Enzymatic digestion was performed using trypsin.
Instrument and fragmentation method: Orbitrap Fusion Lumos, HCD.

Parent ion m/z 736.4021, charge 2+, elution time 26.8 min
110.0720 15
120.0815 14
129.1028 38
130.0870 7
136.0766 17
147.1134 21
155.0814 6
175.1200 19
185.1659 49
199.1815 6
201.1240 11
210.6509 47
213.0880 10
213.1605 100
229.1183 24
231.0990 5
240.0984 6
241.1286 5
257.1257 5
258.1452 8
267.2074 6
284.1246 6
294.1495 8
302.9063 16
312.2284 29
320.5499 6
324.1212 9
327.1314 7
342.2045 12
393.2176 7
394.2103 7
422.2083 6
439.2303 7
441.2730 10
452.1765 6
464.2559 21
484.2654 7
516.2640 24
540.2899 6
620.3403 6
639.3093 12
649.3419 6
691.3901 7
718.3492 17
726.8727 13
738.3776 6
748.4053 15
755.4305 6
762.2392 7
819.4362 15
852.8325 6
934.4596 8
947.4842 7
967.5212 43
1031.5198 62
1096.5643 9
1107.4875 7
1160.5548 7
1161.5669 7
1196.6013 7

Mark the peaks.
147.1134: y1, 294.1495: y2, 393.2176: y3, 464.2559: y4, 620.3403: y6, 691.3901: y7, 748.4053: y8, 819.4362: y9, 934.4596: y10, 1031.5198: y11, 516.2640: y11^2, 1160.5548: y12, 213.1605: b2, 312.2284: b3, 441.2730: b4, 129.1028: y1-18, 130.0870: y1-17, 967.5212: y11-64, 484.2654: y11-64^2, 1096.5643: y12-64, 185.1659: a2, 201.1240: internal VE-28, 213.0880: internal PD, 229.1183: internal VE, 257.1257: internal AGAG, 284.1246: internal PDA, 342.2045: internal LVE, 1161.5669: y12+i

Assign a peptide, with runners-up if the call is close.
VLVEPDAGAGVAVM[+15.9949]K
Probability: 0.99
Other contenders: nothing close

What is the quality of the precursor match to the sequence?
Compared with the calculated m/z (736.3949), the error amounts to +9.8 ppm.

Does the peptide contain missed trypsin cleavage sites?
No, none.

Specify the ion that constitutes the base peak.
m/z 213.1605 represents b2, namely the first 2 residues (VL), charge 1+.